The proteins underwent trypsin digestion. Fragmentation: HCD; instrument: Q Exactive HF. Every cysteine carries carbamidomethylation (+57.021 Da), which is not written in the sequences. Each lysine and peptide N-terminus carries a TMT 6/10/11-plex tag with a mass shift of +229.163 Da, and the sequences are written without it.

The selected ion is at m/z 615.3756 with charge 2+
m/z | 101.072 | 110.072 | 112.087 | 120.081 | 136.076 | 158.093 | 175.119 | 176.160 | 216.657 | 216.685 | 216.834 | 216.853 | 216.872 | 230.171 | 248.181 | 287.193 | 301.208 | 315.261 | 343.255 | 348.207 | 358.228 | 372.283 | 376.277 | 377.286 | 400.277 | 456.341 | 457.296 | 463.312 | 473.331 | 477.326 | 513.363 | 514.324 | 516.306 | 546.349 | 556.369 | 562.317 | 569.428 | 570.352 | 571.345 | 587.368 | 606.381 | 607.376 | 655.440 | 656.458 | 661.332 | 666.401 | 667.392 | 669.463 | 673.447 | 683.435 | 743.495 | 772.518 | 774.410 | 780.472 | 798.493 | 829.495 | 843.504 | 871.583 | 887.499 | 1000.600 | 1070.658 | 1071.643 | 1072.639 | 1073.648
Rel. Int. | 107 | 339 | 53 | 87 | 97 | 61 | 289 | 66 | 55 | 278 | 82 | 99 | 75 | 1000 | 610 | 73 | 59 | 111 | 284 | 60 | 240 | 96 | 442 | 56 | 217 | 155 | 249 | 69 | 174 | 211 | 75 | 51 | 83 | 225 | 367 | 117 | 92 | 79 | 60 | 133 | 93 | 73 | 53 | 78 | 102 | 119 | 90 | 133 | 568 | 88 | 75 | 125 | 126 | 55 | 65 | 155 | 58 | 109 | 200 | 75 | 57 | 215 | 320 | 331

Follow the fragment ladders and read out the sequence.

The precursor m/z of 615.3756 at charge 2+ translates to a neutral mass of 1228.737 Da.

Starting from water plus a proton (19.018), the y series reads from the C-terminus:
y1 175.119: +156.101 = R
y(n) 661.332: +486.213 = a stretch of undetermined residues
y(n) 774.410: +113.078 = L/I
y(n) 887.499: +113.089 = L/I
Interval from the last y ion to the full peptide (MH+): 342.24 = L/I with the terminal +229.16

b series, reading in from the N-terminus, initial value a proton (1.007):
b1 343.255: +342.248 = L/I with the terminal +229.16
b2 456.341: +113.086 = L/I
b3 569.428: +113.087 = L/I
b4 656.458: +87.030 = S
b5 743.495: +87.037 = S

Joining the ladders at b 743.495 and y 175.119: 312.14 = a stretch of undetermined residues

That gives LLLSS[gap 312.14]R; these steps do not settle the rest. Any L could be I.

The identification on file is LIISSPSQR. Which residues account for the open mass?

- PSQ: calculated 312.143, observed 312.14
The whole peptide comes to 1228.734 Da, against 1228.737 measured.

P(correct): 99%
Peak labels: immonium Q at 101.072 | immonium R-NH3 at 112.087 | y1-NH3+ at 158.093 | y1+ at 175.119 | cleaved tag at 230.171 | a1+ at 315.261 | b1+ at 343.255 | b2+ at 456.341 | b3+ at 569.428 | precursor-H2O++ at 606.381 | b4+ at 656.458 | y6+ at 661.332 | b5+ at 743.495 | y7+ at 774.410 | y8+ at 887.499